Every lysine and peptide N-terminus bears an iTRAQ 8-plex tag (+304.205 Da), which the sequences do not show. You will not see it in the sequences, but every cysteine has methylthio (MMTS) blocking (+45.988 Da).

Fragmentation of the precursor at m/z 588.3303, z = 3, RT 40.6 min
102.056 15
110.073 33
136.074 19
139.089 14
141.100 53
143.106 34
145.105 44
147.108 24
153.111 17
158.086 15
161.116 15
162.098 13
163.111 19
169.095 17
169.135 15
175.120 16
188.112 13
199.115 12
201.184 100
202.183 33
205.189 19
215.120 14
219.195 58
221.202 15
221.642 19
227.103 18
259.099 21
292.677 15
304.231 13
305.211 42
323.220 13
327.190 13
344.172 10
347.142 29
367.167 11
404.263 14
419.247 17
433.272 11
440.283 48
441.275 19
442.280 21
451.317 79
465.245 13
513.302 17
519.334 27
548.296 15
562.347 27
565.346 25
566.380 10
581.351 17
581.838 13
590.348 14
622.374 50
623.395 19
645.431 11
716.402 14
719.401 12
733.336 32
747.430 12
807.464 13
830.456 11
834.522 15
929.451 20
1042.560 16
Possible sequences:
1. HAACPVLVGNK - 90%
PTMs: only the fixed ones; Elemental formula: C63[13C]14H131N21[15N]2O19S2; Monoisotopic mass: 1761.9843 Da; Share of listed intensity explained: 26%; Protein: Prolyl 4-hydroxylase subunit alpha-1 (P4HA1, P13674); Location: 500-510; Neutral mass: 1761.969 Da
Matched peaks:
102.056 15 none
110.073 33 immonium H
136.074 19 none
139.089 14 none
141.100 53 none
143.106 34 none
145.105 44 none
147.108 24 none
153.111 17 none
158.086 15 none
161.116 15 none
162.098 13 none
163.111 19 none
169.095 17 none
169.135 15 none
175.120 16 none
188.112 13 none
199.115 12 none
201.184 100 none
202.183 33 none
205.189 19 none
215.120 14 none
219.195 58 none
221.202 15 none
221.642 19 b1^2
227.103 18 none
259.099 21 none
292.677 15 b3^2
304.231 13 none
305.211 42 tag ion
323.220 13 none
327.190 13 none
344.172 10 none
347.142 29 none
367.167 11 b4^2
404.263 14 none
419.247 17 none
433.272 11 none
440.283 48 none
441.275 19 none
442.280 21 b1
451.317 79 y1
465.245 13 none
513.302 17 b2
519.334 27 none
548.296 15 none
562.347 27 none
565.346 25 none
566.380 10 none
581.351 17 none
581.838 13 none
590.348 14 none
622.374 50 y3
623.395 19 none
645.431 11 none
716.402 14 none
719.401 12 none
733.336 32 b4
747.430 12 none
807.464 13 none
830.456 11 none
834.522 15 y5
929.451 20 b6
1042.560 16 b7

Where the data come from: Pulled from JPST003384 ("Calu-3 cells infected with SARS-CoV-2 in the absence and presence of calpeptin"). The analysed material came from Homo sapiens. Sample conditions: strain: Calu-3; material: cells. The protein sample was treated with trypsin for digestion. MS used: TripleTOF 5600.